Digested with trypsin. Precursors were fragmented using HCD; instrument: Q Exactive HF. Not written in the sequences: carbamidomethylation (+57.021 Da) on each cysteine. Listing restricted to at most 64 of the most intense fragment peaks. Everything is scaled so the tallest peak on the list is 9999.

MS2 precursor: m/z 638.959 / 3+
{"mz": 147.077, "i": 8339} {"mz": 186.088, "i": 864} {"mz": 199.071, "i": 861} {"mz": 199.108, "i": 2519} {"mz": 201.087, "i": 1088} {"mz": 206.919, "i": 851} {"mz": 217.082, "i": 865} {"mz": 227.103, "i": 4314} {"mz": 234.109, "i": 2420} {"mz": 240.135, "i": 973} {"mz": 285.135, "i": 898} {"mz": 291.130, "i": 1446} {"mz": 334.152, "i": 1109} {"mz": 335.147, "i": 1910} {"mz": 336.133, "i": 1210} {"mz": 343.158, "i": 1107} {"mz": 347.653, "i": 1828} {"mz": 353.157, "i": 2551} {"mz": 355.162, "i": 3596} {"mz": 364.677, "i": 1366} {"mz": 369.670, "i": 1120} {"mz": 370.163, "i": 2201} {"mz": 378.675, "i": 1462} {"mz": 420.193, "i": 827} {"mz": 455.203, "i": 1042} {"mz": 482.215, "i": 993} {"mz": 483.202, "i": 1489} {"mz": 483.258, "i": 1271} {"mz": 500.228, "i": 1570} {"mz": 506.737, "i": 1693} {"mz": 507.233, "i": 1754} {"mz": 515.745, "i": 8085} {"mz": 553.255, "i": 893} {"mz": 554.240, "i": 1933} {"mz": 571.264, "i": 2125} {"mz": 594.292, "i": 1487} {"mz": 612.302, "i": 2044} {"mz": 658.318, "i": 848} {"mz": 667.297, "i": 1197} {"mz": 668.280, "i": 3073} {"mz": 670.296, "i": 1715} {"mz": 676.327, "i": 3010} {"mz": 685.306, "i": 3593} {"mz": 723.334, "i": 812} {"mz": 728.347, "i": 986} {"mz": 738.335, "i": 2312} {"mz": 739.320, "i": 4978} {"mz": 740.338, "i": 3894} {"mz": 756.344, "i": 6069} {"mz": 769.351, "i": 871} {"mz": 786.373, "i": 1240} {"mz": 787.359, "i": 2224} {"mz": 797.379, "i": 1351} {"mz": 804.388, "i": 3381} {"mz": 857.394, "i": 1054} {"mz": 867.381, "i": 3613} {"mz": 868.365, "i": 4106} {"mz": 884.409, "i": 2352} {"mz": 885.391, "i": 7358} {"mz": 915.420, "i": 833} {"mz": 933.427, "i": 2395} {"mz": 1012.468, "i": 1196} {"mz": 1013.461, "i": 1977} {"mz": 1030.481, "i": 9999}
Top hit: QSHFANAEPEQKEQGSQ, probability 99%
Modified residues: none
Chemical formula: C79H119N25O31
Calculated monoisotopic mass: 1913.8504 Da
Intensity explained: 87%
Precursor neutral mass: 1913.855 Da
Specificity: one end was not made by the enzyme
Order taken from the database: Q1-H3, K12-Q14
Fragment ions:
  147.077 y1
  186.088 internal-AN
  199.071 b2-NH3
  199.108 internal-EP-CO
  201.087 internal-AE
  217.082 y2-NH3
  227.103 internal-EP
  234.109 y2
  285.135 internal-HF
  291.130 y3
  334.152 b6-H2O++
  335.147 b3-H2O
  336.133 b3-NH3
  343.158 b6++
  353.157 b3
  355.162 internal-PEQ
  369.670 b7-H2O++
  370.163 b7-NH3++
  378.675 b7++
  482.215 b4-H2O
  483.202 b4-NH3
  483.258 internal-PEQK
  500.228 b4
  506.737 y9-H2O++
  507.233 y9-NH3++
  515.745 y9++
  553.255 b5-H2O
  554.240 b5-NH3
  571.264 b5
  612.302 internal-PEQKE
  658.318 y6-H2O
  667.297 b6-H2O
  668.280 b6-NH3
  676.327 y6
  685.306 b6
  728.347 a7
  738.335 b7-H2O
  739.320 b7-NH3
  756.344 b7
  786.373 y7-H2O
  787.359 y7-NH3
  804.388 y7
  857.394 a8
  867.381 b8-H2O
  868.365 b8-NH3
  885.391 b8
  915.420 y8-H2O
  933.427 y8
  1012.468 y9-H2O
  1013.461 y9-NH3
  1030.481 y9